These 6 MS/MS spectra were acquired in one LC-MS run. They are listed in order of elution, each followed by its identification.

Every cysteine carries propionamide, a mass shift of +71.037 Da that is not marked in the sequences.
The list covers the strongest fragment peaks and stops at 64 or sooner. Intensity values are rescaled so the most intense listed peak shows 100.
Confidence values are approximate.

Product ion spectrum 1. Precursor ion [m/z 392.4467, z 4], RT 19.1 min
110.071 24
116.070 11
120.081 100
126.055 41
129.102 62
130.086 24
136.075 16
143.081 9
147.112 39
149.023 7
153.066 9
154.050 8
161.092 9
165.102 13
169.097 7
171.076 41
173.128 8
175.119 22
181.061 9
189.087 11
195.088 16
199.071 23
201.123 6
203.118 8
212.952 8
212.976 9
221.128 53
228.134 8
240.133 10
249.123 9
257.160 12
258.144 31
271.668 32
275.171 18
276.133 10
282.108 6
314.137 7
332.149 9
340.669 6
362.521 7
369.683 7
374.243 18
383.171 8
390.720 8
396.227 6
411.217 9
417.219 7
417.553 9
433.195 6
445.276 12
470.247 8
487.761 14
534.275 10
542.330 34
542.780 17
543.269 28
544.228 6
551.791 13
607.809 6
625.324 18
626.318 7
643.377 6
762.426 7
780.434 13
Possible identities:
- ESTFQGHHTPAVQK - 0.99
Modifications: none
Precursor neutral mass: 1565.758 Da
Peak labels:
110.071 24 H immonium
116.070 11 unknown
120.081 100 F immonium
126.055 41 unknown
129.102 62 y1-H2O
130.086 24 y1-NH3
136.075 16 unknown
143.081 9 unknown
147.112 39 y1
149.023 7 unknown
153.066 9 unknown
154.050 8 unknown
161.092 9 unknown
165.102 13 unknown
169.097 7 internal PA
171.076 41 unknown
173.128 8 unknown
175.119 22 unknown
181.061 9 unknown
189.087 11 a2
195.088 16 internal GH
199.071 23 b2-H2O
201.123 6 unknown
203.118 8 unknown
212.952 8 unknown
212.976 9 unknown
221.128 53 internal TF-CO
228.134 8 internal VQ
240.133 10 unknown
249.123 9 internal TF
257.160 12 y2-H2O
258.144 31 y2-NH3
271.668 32 y5²⁺
275.171 18 y2
276.133 10 internal FQ
282.108 6 unknown
314.137 7 unknown
332.149 9 unknown
340.669 6 unknown
362.521 7 unknown
369.683 7 unknown
374.243 18 y3
383.171 8 unknown
390.720 8 y7²⁺
396.227 6 unknown
411.217 9 unknown
417.219 7 y11³⁺
417.553 9 y11³⁺ M+1
433.195 6 internal GHHT
445.276 12 y4
470.247 8 unknown
487.761 14 y9²⁺
534.275 10 unknown
542.330 34 y5
542.780 17 y10-H2O²⁺
543.269 28 unknown
544.228 6 unknown
551.791 13 y10²⁺
607.809 6 unknown
625.324 18 y11²⁺
626.318 7 unknown
643.377 6 y6
762.426 7 y7-H2O
780.434 13 y7

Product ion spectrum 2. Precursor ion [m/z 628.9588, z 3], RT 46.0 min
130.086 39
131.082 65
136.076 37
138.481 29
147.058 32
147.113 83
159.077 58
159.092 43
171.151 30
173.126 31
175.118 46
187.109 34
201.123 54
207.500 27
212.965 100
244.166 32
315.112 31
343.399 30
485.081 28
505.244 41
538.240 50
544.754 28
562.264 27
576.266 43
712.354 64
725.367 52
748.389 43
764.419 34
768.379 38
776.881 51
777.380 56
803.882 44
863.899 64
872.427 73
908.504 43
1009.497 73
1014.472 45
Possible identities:
- ASCESDVLHFTSTTTSK - 0.90
Modifications: only the fixed ones
From protein: Tyrosine-protein kinase receptor (IGF1R, A0A3Q1NB49)
Precursor neutral mass: 1883.855 Da
Peak labels:
130.086 39 y1-NH3
131.082 65 a2
136.076 37 unknown
138.481 29 unknown
147.058 32 unknown
147.113 83 y1
159.077 58 b2
159.092 43 y3-H2O²⁺
171.151 30 unknown
173.126 31 unknown
175.118 46 unknown
187.109 34 unknown
201.123 54 unknown
207.500 27 unknown
212.965 100 unknown
244.166 32 unknown
315.112 31 b3-H2O
343.399 30 unknown
485.081 28 unknown
505.244 41 y9²⁺
538.240 50 unknown
544.754 28 unknown
562.264 27 unknown
576.266 43 y15³⁺
712.354 64 y13²⁺
725.367 52 y7
748.389 43 unknown
764.419 34 unknown
768.379 38 y14-NH3²⁺
776.881 51 y14²⁺
777.380 56 y14²⁺ M+1
803.882 44 unknown
863.899 64 y15²⁺
872.427 73 y8
908.504 43 unknown
1009.497 73 y9
1014.472 45 unknown

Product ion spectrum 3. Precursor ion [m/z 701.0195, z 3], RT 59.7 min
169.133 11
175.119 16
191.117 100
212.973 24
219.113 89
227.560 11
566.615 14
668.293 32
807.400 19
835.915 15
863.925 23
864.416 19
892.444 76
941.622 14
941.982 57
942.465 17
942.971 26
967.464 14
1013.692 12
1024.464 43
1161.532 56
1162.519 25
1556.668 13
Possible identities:
- AFVGGGPQLLHGDAIYSGADR - 0.90
Modifications: none
From protein: B9 domain-containing protein 2 (B9D2, Q56JY9)
Precursor neutral mass: 2100.037 Da
Peak labels:
169.133 11 unknown
175.119 16 y1
191.117 100 a2
212.973 24 unknown
219.113 89 b2
227.560 11 unknown
566.615 14 unknown
668.293 32 y6
807.400 19 unknown
835.915 15 unknown
863.925 23 y17²⁺
864.416 19 unknown
892.444 76 y18²⁺
941.622 14 unknown
941.982 57 y19²⁺
942.465 17 unknown
942.971 26 unknown
967.464 14 y9
1013.692 12 unknown
1024.464 43 y10
1161.532 56 y11
1162.519 25 unknown
1556.668 13 unknown

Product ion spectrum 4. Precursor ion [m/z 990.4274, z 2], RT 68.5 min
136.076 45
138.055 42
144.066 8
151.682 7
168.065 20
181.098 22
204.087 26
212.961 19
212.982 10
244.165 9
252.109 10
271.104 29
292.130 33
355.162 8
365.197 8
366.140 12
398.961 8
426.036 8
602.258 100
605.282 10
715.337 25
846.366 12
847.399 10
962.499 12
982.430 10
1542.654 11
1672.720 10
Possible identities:
- YQQGGNEDEIMLPSFHD - 0.90
Modifications: none
Precursor neutral mass: 1978.840 Da
Peak labels:
136.076 45 Y immonium
138.055 42 unknown
144.066 8 unknown
151.682 7 unknown
168.065 20 unknown
181.098 22 unknown
204.087 26 unknown
212.961 19 unknown
212.982 10 unknown
244.165 9 unknown
252.109 10 unknown
271.104 29 y2
292.130 33 b2
355.162 8 unknown
365.197 8 unknown
366.140 12 unknown
398.961 8 unknown
426.036 8 unknown
602.258 100 y5
605.282 10 unknown
715.337 25 y6
846.366 12 unknown
847.399 10 unknown
962.499 12 unknown
982.430 10 unknown
1542.654 11 y14-H2O
1672.720 10 unknown

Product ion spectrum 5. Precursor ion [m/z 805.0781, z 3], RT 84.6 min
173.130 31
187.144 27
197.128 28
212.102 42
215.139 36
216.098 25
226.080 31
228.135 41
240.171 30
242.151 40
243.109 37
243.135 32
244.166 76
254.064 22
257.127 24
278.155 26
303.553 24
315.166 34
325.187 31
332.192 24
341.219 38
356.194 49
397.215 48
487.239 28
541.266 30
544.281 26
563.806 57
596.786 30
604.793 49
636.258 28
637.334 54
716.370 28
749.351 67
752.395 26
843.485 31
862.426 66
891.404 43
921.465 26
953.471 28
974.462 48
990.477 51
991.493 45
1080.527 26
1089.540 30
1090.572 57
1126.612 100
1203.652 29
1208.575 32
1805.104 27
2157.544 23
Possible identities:
- NQLMEQFPGIEPWLNQIMPK - 0.90
Modifications: none
From protein: PUA domain-containing protein (LOC515358, A0AAA9SNR2)
Precursor neutral mass: 2412.212 Da
Peak labels:
173.130 31 unknown
187.144 27 unknown
197.128 28 unknown
212.102 42 unknown
215.139 36 unknown
216.098 25 unknown
226.080 31 b2-NH3
228.135 41 unknown
240.171 30 unknown
242.151 40 unknown
243.109 37 b2
243.135 32 unknown
244.166 76 y2
254.064 22 unknown
257.127 24 unknown
278.155 26 unknown
303.553 24 unknown
315.166 34 unknown
325.187 31 unknown
332.192 24 unknown
341.219 38 unknown
356.194 49 b3
397.215 48 unknown
487.239 28 b4
541.266 30 unknown
544.281 26 unknown
563.806 57 y9²⁺
596.786 30 unknown
604.793 49 unknown
636.258 28 unknown
637.334 54 unknown
716.370 28 unknown
749.351 67 unknown
752.395 26 unknown
843.485 31 y7
862.426 66 unknown
891.404 43 b7
921.465 26 unknown
953.471 28 unknown
974.462 48 unknown
990.477 51 unknown
991.493 45 unknown
1080.527 26 unknown
1089.540 30 unknown
1090.572 57 unknown
1126.612 100 y9
1203.652 29 unknown
1208.575 32 unknown
1805.104 27 unknown
2157.544 23 unknown

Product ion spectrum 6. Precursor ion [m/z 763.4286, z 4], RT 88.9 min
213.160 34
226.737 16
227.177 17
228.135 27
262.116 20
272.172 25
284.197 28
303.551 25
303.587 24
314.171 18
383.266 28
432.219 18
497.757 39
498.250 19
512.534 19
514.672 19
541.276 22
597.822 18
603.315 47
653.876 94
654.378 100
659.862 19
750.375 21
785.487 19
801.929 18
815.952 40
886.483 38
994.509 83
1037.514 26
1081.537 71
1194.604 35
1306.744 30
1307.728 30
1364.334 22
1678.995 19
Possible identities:
- IPQVTTHWLEILQALLLSPSQELQHR - 0.90
Modifications: none
From protein: Protein unc-45 homolog A (UNC45A, A0AAA9T3T4)
Precursor neutral mass: 3049.685 Da
Peak labels:
213.160 34 unknown
226.737 16 unknown
227.177 17 unknown
228.135 27 unknown
262.116 20 unknown
272.172 25 unknown
284.197 28 unknown
303.551 25 unknown
303.587 24 unknown
314.171 18 unknown
383.266 28 unknown
432.219 18 unknown
497.757 39 y8²⁺
498.250 19 unknown
512.534 19 unknown
514.672 19 unknown
541.276 22 y9²⁺
597.822 18 y10²⁺
603.315 47 b10²⁺
653.876 94 unknown
654.378 100 unknown
659.862 19 b11²⁺
750.375 21 unknown
785.487 19 unknown
801.929 18 y14-NH3²⁺
815.952 40 b14²⁺
886.483 38 unknown
994.509 83 y8
1037.514 26 unknown
1081.537 71 y9
1194.604 35 y10
1306.744 30 unknown
1307.728 30 y11
1364.334 22 unknown
1678.995 19 unknown

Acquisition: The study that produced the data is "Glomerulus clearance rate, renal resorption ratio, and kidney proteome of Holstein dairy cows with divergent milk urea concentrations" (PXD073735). Taxonomy: Bos taurus. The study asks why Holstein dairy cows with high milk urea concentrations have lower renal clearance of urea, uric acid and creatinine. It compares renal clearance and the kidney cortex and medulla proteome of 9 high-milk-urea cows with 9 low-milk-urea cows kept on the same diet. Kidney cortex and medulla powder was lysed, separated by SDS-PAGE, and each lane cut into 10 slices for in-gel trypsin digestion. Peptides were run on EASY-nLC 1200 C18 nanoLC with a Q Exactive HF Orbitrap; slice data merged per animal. For digestion, trypsin was used. MS/MS acquired on Q Exactive HF.